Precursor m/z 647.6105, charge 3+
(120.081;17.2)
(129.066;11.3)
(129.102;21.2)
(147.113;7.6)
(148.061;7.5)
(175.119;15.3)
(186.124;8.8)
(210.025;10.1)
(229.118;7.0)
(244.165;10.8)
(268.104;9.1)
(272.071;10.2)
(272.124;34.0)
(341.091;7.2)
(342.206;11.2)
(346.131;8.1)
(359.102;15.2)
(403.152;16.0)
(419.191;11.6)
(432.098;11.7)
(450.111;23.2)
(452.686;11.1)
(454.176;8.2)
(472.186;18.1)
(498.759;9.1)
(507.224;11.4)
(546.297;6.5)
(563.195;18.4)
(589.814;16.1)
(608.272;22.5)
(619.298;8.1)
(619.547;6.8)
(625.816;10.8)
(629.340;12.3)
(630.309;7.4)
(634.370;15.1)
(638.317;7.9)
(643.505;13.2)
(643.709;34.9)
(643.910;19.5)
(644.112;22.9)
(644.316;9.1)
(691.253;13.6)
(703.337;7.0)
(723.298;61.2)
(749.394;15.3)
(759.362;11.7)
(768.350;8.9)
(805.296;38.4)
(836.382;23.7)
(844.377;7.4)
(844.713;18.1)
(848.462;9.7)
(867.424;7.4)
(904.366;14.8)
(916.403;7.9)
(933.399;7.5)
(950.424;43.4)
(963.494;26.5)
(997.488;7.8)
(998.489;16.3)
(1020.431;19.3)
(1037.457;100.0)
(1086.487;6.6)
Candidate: (+42.01)-SC(+57.02)C(+57.02)IQNVSNLDTC(+57.02)EAK (very likely, 90%)
Modifications: acetylation on the N-terminus, carbamidomethylation on C2, carbamidomethylation on C3 and carbamidomethylation on C13 | Precursor error: +1.2 ppm | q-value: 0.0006 | Protein's organism: Caenorhabditis elegans | Residues whose order the peaks leave open: S1-C3, C13-A15
Matched peaks:
129.102: y1-H2O
147.113: y1
229.118: internal LD
272.071: b2-H2O
432.098: b3-H2O
450.111: b3
507.224: y4
563.195: b4
608.272: y5
691.253: b5
723.298: y6
805.296: b6
836.382: y7
904.366: b7
933.399: y8-NH3
950.424: y8
1020.431: y9-NH3
1037.457: y9

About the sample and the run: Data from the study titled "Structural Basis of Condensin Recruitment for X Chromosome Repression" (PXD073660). Sample: Caenorhabditis elegans. Conditions of this sample: treatment: BS3 cross-linking; dose: 0.5 mM BS3; extract: in-gel trypsin digest of cross-linked bands. The proteins had been digested by trypsin. The instrument used was Orbitrap Ascend.